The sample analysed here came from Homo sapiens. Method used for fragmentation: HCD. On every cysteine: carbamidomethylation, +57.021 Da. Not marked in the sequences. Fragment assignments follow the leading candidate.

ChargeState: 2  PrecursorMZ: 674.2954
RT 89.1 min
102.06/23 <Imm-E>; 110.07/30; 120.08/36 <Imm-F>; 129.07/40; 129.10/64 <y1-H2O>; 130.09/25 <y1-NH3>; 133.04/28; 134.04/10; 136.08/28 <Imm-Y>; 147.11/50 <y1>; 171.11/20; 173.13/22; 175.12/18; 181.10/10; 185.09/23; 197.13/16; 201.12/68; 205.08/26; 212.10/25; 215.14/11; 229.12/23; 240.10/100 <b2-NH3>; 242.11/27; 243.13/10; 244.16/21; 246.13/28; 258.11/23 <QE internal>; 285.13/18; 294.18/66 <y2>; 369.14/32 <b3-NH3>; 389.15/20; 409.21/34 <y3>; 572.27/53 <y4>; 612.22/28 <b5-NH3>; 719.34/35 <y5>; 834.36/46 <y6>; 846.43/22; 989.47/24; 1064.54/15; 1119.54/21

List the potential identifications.
QQEQDFYDFK (prob. 95%)

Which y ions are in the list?
y1, y2, y3, y4, y5 and y6.

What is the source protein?
Glutathione peroxidase 7 (GPX7, Q96SL4), residues 20 to 29.

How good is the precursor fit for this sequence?
Using the theoretical m/z of 674.2962, one obtains an error of -1.2 ppm.